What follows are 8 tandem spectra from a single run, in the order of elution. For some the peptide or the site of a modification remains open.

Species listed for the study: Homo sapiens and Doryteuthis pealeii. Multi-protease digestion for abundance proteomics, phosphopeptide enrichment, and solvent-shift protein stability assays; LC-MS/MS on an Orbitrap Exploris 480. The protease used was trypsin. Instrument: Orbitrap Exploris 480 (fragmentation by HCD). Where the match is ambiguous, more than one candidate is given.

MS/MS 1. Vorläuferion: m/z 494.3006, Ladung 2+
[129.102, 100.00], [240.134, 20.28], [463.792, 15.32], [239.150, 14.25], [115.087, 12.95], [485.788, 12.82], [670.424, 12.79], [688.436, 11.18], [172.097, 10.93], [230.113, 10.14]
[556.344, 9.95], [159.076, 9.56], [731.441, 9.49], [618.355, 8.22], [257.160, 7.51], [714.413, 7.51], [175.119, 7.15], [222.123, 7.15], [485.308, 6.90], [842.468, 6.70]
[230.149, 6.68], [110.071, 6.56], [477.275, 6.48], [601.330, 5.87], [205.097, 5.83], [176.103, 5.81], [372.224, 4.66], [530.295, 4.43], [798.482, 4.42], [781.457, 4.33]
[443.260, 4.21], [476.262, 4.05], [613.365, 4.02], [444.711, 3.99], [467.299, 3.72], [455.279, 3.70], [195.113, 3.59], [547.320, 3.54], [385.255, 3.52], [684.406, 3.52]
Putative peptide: KQLATKAAR(cit)
Confidence in the match: 90%
Peak labels:
[129.102, 100.00] (unassigned), [240.134, 20.28] (b2-NH3), [463.792, 15.32] (unassigned), [239.150, 14.25] (b2-H2O), [115.087, 12.95] (unassigned), [485.788, 12.82] (precursor-NH3(2+)), [670.424, 12.79] (b6), [688.436, 11.18] (unassigned), [172.097, 10.93] (unassigned), [230.113, 10.14] (y2-NH3)
[556.344, 9.95] (unassigned), [159.076, 9.56] (y1-NH3), [731.441, 9.49] (y7), [618.355, 8.22] (y6), [257.160, 7.51] (b2), [714.413, 7.51] (y7-NH3), [175.119, 7.15] (unassigned), [222.123, 7.15] (unassigned), [485.308, 6.90] (unassigned), [842.468, 6.70] (y8-NH3)
[230.149, 6.68] (unassigned), [110.071, 6.56] (unassigned), [477.275, 6.48] (unassigned), [601.330, 5.87] (y6-NH3), [205.097, 5.83] (unassigned), [176.103, 5.81] (y1), [372.224, 4.66] (int. ATKA), [530.295, 4.43] (y5-NH3), [798.482, 4.42] (unassigned), [781.457, 4.33] (unassigned)
[443.260, 4.21] (unassigned), [476.262, 4.05] (unassigned), [613.365, 4.02] (unassigned), [444.711, 3.99] (unassigned), [467.299, 3.72] (unassigned), [455.279, 3.70] (unassigned), [195.113, 3.59] (unassigned), [547.320, 3.54] (y5), [385.255, 3.52] (unassigned), [684.406, 3.52] (unassigned)

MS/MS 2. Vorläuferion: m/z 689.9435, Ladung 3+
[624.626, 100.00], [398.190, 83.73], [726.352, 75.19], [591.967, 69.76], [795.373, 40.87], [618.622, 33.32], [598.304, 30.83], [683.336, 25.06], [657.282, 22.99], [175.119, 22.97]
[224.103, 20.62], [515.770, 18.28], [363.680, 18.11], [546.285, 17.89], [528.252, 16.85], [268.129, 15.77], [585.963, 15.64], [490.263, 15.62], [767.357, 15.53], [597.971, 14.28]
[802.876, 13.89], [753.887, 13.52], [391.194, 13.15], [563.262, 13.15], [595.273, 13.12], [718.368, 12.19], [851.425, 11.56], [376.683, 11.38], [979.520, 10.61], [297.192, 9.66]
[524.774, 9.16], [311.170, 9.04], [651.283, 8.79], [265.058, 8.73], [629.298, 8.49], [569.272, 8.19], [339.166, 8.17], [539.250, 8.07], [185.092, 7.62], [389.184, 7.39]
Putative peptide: S(ph)PTASEKS(ph)VKS(ph)PTHSER
Confidence in the match: 75%
Other contenders: SPT(ph)ASEKS(ph)VKS(ph)PTHSER 20%
Peak labels (top candidate):
[624.626, 100.00] (unassigned), [398.190, 83.73] (y7-H3PO4(2+)), [726.352, 75.19] (y6), [591.967, 69.76] (unassigned), [795.373, 40.87] (y7-H3PO4), [618.622, 33.32] (unassigned), [598.304, 30.83] (unassigned), [683.336, 25.06] (b7-H3PO4), [657.282, 22.99] (precursor-H3PO4(3+)), [175.119, 22.97] (y1)
[224.103, 20.62] (unassigned), [515.770, 18.28] (unassigned), [363.680, 18.11] (y6(2+)), [546.285, 17.89] (unassigned), [528.252, 16.85] (y4), [268.129, 15.77] (b3-H3PO4), [585.963, 15.64] (unassigned), [490.263, 15.62] (unassigned), [767.357, 15.53] (y13-H3PO4(2+)), [597.971, 14.28] (unassigned)
[802.876, 13.89] (y14-H3PO4(2+)), [753.887, 13.52] (unassigned), [391.194, 13.15] (y3), [563.262, 13.15] (unassigned), [595.273, 13.12] (y10-H3PO4(2+)), [718.368, 12.19] (unassigned), [851.425, 11.56] (unassigned), [376.683, 11.38] (unassigned), [979.520, 10.61] (unassigned), [297.192, 9.66] (unassigned)
[524.774, 9.16] (unassigned), [311.170, 9.04] (unassigned), [651.283, 8.79] (unassigned), [265.058, 8.73] (b2), [629.298, 8.49] (y5), [569.272, 8.19] (unassigned), [339.166, 8.17] (b4-H3PO4), [539.250, 8.07] (b10-H3PO4(2+)), [185.092, 7.62] (unassigned), [389.184, 7.39] (unassigned)

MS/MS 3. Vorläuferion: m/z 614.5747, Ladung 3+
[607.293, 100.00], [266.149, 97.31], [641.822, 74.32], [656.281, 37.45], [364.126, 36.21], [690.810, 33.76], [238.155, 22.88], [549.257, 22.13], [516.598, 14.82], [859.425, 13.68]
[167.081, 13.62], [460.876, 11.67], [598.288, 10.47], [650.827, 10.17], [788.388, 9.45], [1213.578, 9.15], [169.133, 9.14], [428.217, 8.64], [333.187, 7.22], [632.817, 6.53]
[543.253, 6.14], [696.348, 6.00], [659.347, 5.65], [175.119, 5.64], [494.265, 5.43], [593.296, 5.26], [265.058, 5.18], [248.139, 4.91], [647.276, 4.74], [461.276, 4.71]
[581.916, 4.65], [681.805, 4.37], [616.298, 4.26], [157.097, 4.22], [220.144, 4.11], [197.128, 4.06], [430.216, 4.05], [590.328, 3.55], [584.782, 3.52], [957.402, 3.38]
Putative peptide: S(ph)PVPS(ph)EKAES(ph)EKSAR
Confidence in the match: 95%
Peak labels:
[607.293, 100.00] (unassigned), [266.149, 97.31] (b3-H3PO4), [641.822, 74.32] (unassigned), [656.281, 37.45] (unassigned), [364.126, 36.21] (b3), [690.810, 33.76] (y12-H3PO4(2+)), [238.155, 22.88] (unassigned), [549.257, 22.13] (unassigned), [516.598, 14.82] (unassigned), [859.425, 13.68] (y8-H3PO4)
[167.081, 13.62] (b2-H3PO4), [460.876, 11.67] (unassigned), [598.288, 10.47] (unassigned), [650.827, 10.17] (unassigned), [788.388, 9.45] (y7-H3PO4), [1213.578, 9.15] (unassigned), [169.133, 9.14] (int. PV-CO), [428.217, 8.64] (unassigned), [333.187, 7.22] (y3), [632.817, 6.53] (unassigned)
[543.253, 6.14] (y9(2+)), [696.348, 6.00] (unassigned), [659.347, 5.65] (y6-H3PO4), [175.119, 5.64] (y1), [494.265, 5.43] (y9-H3PO4(2+)), [593.296, 5.26] (unassigned), [265.058, 5.18] (b2), [248.139, 4.91] (unassigned), [647.276, 4.74] (unassigned), [461.276, 4.71] (unassigned)
[581.916, 4.65] (precursor-H3PO4(3+)), [681.805, 4.37] (unassigned), [616.298, 4.26] (unassigned), [157.097, 4.22] (unassigned), [220.144, 4.11] (unassigned), [197.128, 4.06] (int. PV), [430.216, 4.05] (y8-H3PO4(2+)), [590.328, 3.55] (y5), [584.782, 3.52] (unassigned), [957.402, 3.38] (y8)

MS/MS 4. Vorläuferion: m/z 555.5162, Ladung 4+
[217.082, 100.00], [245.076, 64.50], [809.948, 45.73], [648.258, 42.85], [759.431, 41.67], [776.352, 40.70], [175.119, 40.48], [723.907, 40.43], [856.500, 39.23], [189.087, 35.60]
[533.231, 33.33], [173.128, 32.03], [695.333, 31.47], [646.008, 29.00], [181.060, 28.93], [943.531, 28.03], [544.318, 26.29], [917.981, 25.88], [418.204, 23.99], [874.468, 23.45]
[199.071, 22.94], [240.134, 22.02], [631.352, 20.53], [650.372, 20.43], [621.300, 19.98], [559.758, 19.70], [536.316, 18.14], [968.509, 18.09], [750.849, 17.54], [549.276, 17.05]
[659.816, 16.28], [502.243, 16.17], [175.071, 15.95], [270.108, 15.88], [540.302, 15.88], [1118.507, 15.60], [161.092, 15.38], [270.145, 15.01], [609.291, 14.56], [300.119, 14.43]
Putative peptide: DEISEKQATVDNLKDDNQ(deam)R
Confidence in the match: 65%
Other contenders: DEISEKQATVDNLKDDN(deam)QR 30%
Peak labels (top candidate):
[217.082, 100.00] (a2), [245.076, 64.50] (b2), [809.948, 45.73] (unassigned), [648.258, 42.85] (y5), [759.431, 41.67] (unassigned), [776.352, 40.70] (y6), [175.119, 40.48] (y1), [723.907, 40.43] (unassigned), [856.500, 39.23] (unassigned), [189.087, 35.60] (unassigned)
[533.231, 33.33] (y4), [173.128, 32.03] (unassigned), [695.333, 31.47] (y12(2+)), [646.008, 29.00] (unassigned), [181.060, 28.93] (unassigned), [943.531, 28.03] (unassigned), [544.318, 26.29] (unassigned), [917.981, 25.88] (unassigned), [418.204, 23.99] (y3), [874.468, 23.45] (unassigned)
[199.071, 22.94] (unassigned), [240.134, 22.02] (unassigned), [631.352, 20.53] (unassigned), [650.372, 20.43] (unassigned), [621.300, 19.98] (y16(3+)), [559.758, 19.70] (y9(2+)), [536.316, 18.14] (unassigned), [968.509, 18.09] (unassigned), [750.849, 17.54] (y13-NH3(2+)), [549.276, 17.05] (y14(3+))
[659.816, 16.28] (y11(2+)), [502.243, 16.17] (y8(2+)), [175.071, 15.95] (unassigned), [270.108, 15.88] (unassigned), [540.302, 15.88] (unassigned), [1118.507, 15.60] (y9), [161.092, 15.38] (unassigned), [270.145, 15.01] (unassigned), [609.291, 14.56] (y10(2+)), [300.119, 14.43] (unassigned)

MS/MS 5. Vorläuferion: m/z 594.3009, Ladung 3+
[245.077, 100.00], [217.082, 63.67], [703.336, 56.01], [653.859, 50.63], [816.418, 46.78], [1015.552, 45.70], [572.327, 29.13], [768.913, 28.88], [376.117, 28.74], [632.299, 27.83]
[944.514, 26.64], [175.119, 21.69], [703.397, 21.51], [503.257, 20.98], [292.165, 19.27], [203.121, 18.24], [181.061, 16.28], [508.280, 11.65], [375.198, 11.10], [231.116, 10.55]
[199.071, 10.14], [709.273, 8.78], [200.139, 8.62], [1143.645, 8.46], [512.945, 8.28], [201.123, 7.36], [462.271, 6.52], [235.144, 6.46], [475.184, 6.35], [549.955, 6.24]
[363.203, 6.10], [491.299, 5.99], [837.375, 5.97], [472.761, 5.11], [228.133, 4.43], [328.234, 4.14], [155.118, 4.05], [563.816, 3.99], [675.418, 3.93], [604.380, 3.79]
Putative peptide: S(ph)ELVQKAKLAEQAER via the M+1 peak
Confidence in the match: 90%
Peak labels:
[245.077, 100.00] (unassigned), [217.082, 63.67] (unassigned), [703.336, 56.01] (y6), [653.859, 50.63] (unassigned), [816.418, 46.78] (y7), [1015.552, 45.70] (y9), [572.327, 29.13] (y10(2+)), [768.913, 28.88] (unassigned), [376.117, 28.74] (unassigned), [632.299, 27.83] (y5)
[944.514, 26.64] (y8), [175.119, 21.69] (y1), [703.397, 21.51] (unassigned), [503.257, 20.98] (y4), [292.165, 19.27] (unassigned), [203.121, 18.24] (unassigned), [181.061, 16.28] (unassigned), [508.280, 11.65] (y9(2+)), [375.198, 11.10] (y3), [231.116, 10.55] (unassigned)
[199.071, 10.14] (b2-H3PO4), [709.273, 8.78] (unassigned), [200.139, 8.62] (int. KA), [1143.645, 8.46] (y10), [512.945, 8.28] (unassigned), [201.123, 7.36] (unassigned), [462.271, 6.52] (unassigned), [235.144, 6.46] (unassigned), [475.184, 6.35] (unassigned), [549.955, 6.24] (unassigned)
[363.203, 6.10] (unassigned), [491.299, 5.99] (unassigned), [837.375, 5.97] (unassigned), [472.761, 5.11] (y8(2+)), [228.133, 4.43] (int. VQ), [328.234, 4.14] (int. KAK), [155.118, 4.05] (unassigned), [563.816, 3.99] (y10-NH3(2+)), [675.418, 3.93] (unassigned), [604.380, 3.79] (unassigned)

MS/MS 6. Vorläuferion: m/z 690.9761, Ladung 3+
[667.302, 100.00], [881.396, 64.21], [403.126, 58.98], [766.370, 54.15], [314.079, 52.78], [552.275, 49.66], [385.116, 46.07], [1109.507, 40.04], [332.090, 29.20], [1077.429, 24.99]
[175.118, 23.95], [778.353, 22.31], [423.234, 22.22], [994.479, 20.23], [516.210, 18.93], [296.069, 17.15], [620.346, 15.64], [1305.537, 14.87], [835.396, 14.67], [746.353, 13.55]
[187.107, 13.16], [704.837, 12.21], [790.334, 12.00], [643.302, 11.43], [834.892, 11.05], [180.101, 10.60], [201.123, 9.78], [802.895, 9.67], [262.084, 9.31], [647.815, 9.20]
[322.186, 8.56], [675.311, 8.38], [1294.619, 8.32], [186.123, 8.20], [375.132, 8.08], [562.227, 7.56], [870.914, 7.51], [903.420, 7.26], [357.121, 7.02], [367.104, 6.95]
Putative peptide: C(pyrocam)STALM(ox)NGKDLDVDETFR
Confidence in the match: 70%
Peak labels:
[667.302, 100.00] (y5), [881.396, 64.21] (y7), [403.126, 58.98] (b4), [766.370, 54.15] (y6), [314.079, 52.78] (b3-H2O), [552.275, 49.66] (y4), [385.116, 46.07] (b4-H2O), [1109.507, 40.04] (y9), [332.090, 29.20] (b3), [1077.429, 24.99] (b10)
[175.118, 23.95] (y1), [778.353, 22.31] (y13(2+)), [423.234, 22.22] (y3), [994.479, 20.23] (y8), [516.210, 18.93] (b5), [296.069, 17.15] (unassigned), [620.346, 15.64] (unassigned), [1305.537, 14.87] (b12), [835.396, 14.67] (y14(2+)+i), [746.353, 13.55] (y13-CH4SO(2+))
[187.107, 13.16] (unassigned), [704.837, 12.21] (y12(2+)), [790.334, 12.00] (unassigned), [643.302, 11.43] (y17(3+)), [834.892, 11.05] (y14(2+)), [180.101, 10.60] (unassigned), [201.123, 9.78] (unassigned), [802.895, 9.67] (y14-CH4SO(2+)), [262.084, 9.31] (int. M(ox)N), [647.815, 9.20] (y11(2+))
[322.186, 8.56] (y2), [675.311, 8.38] (unassigned), [1294.619, 8.32] (y11), [186.123, 8.20] (int. GK), [375.132, 8.08] (a4), [562.227, 7.56] (unassigned), [870.914, 7.51] (unassigned), [903.420, 7.26] (unassigned), [357.121, 7.02] (unassigned), [367.104, 6.95] (unassigned)

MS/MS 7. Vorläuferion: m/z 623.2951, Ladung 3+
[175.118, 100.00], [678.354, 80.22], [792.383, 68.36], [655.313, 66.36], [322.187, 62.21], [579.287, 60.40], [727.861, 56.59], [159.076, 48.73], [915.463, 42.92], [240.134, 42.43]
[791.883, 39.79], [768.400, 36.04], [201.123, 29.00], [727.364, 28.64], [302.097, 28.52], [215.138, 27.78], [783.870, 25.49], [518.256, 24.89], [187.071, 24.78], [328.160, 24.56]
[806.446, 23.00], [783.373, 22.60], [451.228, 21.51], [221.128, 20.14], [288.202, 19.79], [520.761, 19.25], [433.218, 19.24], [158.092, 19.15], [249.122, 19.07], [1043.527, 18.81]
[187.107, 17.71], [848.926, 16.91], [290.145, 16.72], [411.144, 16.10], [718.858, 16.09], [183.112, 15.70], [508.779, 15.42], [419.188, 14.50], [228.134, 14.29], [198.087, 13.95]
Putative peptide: DIEAY(ph)YNLKVQEFR
Confidence in the match: 45%
Other contenders: DIEAYY(ph)NLKVQEFR 35%
Peak labels (top candidate):
[175.118, 100.00] (y1), [678.354, 80.22] (y5), [792.383, 68.36] (unassigned), [655.313, 66.36] (unassigned), [322.187, 62.21] (y2), [579.287, 60.40] (y4), [727.861, 56.59] (unassigned), [159.076, 48.73] (unassigned), [915.463, 42.92] (unassigned), [240.134, 42.43] (unassigned)
[791.883, 39.79] (unassigned), [768.400, 36.04] (unassigned), [201.123, 29.00] (a2), [727.364, 28.64] (unassigned), [302.097, 28.52] (unassigned), [215.138, 27.78] (unassigned), [783.870, 25.49] (unassigned), [518.256, 24.89] (unassigned), [187.071, 24.78] (unassigned), [328.160, 24.56] (unassigned)
[806.446, 23.00] (y6), [783.373, 22.60] (unassigned), [451.228, 21.51] (y3), [221.128, 20.14] (unassigned), [288.202, 19.79] (unassigned), [520.761, 19.25] (unassigned), [433.218, 19.24] (y3-H2O), [158.092, 19.15] (y1-NH3), [249.122, 19.07] (unassigned), [1043.527, 18.81] (unassigned)
[187.107, 17.71] (unassigned), [848.926, 16.91] (unassigned), [290.145, 16.72] (y4(2+)), [411.144, 16.10] (unassigned), [718.858, 16.09] (unassigned), [183.112, 15.70] (unassigned), [508.779, 15.42] (y8-NH3(2+)), [419.188, 14.50] (unassigned), [228.134, 14.29] (unassigned), [198.087, 13.95] (unassigned)

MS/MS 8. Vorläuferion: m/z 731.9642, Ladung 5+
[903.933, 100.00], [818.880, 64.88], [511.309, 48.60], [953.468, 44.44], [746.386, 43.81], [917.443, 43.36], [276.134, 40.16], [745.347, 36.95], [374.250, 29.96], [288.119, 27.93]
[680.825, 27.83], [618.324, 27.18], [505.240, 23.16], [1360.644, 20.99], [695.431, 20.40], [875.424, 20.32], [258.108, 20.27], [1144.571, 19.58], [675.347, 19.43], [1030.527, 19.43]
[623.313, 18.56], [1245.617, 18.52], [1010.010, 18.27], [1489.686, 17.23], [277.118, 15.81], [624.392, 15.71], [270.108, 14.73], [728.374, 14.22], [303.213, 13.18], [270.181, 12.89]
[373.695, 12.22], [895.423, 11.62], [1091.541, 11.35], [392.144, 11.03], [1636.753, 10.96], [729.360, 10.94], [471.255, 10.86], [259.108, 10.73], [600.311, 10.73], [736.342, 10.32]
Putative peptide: FQSAAIGALQEASEAYLVGLFEDTNLC(cys)AIHAKR
Confidence in the match: 90%
Peak labels:
[903.933, 100.00] (y15(2+)), [818.880, 64.88] (y13(2+)), [511.309, 48.60] (y4), [953.468, 44.44] (y16(2+)), [746.386, 43.81] (b8), [917.443, 43.36] (y7), [276.134, 40.16] (b2), [745.347, 36.95] (y12(2+)), [374.250, 29.96] (y3), [288.119, 27.93] (int. EAS)
[680.825, 27.83] (y11(2+)), [618.324, 27.18] (b6), [505.240, 23.16] (b5), [1360.644, 20.99] (y11), [695.431, 20.40] (y6), [875.424, 20.32] (y14(2+)), [258.108, 20.27] (int. QE), [1144.571, 19.58] (y9), [675.347, 19.43] (b7), [1030.527, 19.43] (y8)
[623.313, 18.56] (y10(2+)), [1245.617, 18.52] (y10), [1010.010, 18.27] (y17(2+)), [1489.686, 17.23] (y12), [277.118, 15.81] (int. FE), [624.392, 15.71] (y5), [270.108, 14.73] (int. EAS-H2O), [728.374, 14.22] (unassigned), [303.213, 13.18] (y2), [270.181, 12.89] (int. LVG)
[373.695, 12.22] (unassigned), [895.423, 11.62] (y15-NH3(2+)), [1091.541, 11.35] (y18(2+)), [392.144, 11.03] (int. FED), [1636.753, 10.96] (y13), [729.360, 10.94] (b8-NH3), [471.255, 10.86] (unassigned), [259.108, 10.73] (b2-NH3), [600.311, 10.73] (b6-H2O), [736.342, 10.32] (y12-H2O(2+))